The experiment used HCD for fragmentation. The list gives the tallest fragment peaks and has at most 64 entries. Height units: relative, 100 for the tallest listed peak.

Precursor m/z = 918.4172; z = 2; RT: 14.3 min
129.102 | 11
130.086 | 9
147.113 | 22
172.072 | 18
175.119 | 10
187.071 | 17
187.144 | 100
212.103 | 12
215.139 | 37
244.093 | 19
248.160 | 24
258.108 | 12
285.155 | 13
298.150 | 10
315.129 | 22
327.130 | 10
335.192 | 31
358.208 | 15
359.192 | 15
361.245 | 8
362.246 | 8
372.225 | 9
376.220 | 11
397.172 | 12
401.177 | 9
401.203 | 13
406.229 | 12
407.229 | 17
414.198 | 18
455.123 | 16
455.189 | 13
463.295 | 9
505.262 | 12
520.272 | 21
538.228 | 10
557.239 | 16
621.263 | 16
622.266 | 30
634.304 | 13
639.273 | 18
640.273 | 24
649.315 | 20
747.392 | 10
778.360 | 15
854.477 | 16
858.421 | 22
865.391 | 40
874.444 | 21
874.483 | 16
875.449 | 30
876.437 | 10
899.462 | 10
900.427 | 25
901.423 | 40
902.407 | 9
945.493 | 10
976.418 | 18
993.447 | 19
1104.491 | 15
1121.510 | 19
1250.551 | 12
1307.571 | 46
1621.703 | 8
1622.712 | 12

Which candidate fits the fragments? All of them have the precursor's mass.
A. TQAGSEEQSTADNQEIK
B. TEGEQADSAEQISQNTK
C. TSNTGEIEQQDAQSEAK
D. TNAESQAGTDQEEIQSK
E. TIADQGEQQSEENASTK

TIADQGEQQSEENASTK, choice E.

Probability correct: 0.99
Interpreted peaks:
- a2, 187.144
- y12, 1307.571
- y8, 865.391
- b2, 215.139
- y3, 335.192
- y2, 248.160
- internal ADQ, 315.129
- y1, 147.113
- y5, 520.272
- y6, 649.315
- y9, 993.447
- y10, 1121.510
- internal DQ, 244.093
- y9-NH3, 976.418
- internal AD, 187.071
- y7, 778.360
- b4, 401.203
- y15 isotope, 1622.712
- y4, 406.229
- internal EQ, 258.108
- y11, 1250.551
- y1-H2O, 129.102
- y1-NH3, 130.086
- y15, 1621.703